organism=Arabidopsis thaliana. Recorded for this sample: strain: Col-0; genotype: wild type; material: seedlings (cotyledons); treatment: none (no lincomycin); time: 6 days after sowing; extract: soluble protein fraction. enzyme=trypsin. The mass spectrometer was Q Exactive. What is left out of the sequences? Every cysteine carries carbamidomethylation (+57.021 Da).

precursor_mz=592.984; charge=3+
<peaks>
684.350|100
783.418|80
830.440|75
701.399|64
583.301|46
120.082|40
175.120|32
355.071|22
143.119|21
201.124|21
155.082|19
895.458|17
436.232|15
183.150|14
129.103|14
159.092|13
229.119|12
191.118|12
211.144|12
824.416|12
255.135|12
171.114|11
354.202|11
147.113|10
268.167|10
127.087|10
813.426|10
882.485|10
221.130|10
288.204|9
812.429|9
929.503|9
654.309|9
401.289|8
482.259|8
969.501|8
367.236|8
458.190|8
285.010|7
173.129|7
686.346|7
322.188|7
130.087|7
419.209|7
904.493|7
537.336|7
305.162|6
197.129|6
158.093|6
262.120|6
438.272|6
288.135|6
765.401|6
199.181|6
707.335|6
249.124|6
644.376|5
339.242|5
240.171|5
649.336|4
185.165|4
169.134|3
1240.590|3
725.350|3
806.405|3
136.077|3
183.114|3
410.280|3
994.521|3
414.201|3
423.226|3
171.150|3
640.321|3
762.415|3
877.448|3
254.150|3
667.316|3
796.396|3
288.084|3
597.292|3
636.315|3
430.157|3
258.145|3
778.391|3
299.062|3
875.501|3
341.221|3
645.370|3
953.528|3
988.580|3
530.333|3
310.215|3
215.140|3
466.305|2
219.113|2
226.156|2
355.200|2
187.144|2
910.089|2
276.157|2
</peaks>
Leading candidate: AVGPIVDGDAVVTFNFR [very high]
Chemical formula: C81H125N21O24
Matched intensity: 56%
Cleavages seen: 11 of 16
Neutral mass: 1775.930 Da
Fragment annotation:
684.350	y5
783.418	y6
583.301	y4
120.082	F immonium
175.120	y1
143.119	a2
201.124	VT internal
155.082	GP internal
895.458	b10
436.232	y3
183.150	PI-CO internal
211.144	PI internal
824.416	b9
171.114	b2
268.167	GPI internal
127.087	GP-CO internal
882.485	y7
221.130	TF-CO internal
482.259	PIVDG internal
367.236	VGPI internal
173.129	VT-CO internal
322.188	y2
419.209	y3-NH3
537.336	b6
305.162	y2-NH3
158.093	y1-NH3
262.120	FN internal
438.272	b5
765.401	y6-H2O
249.124	TF internal
1240.590	y11
806.405	b9-H2O
183.114	VT-H2O internal
410.280	a5
994.521	b11
877.448	b10-H2O
254.150	VGP internal
667.316	y5-NH3
288.084	DGD internal
597.292	PIVDGD internal
953.528	y8
310.215	PIV internal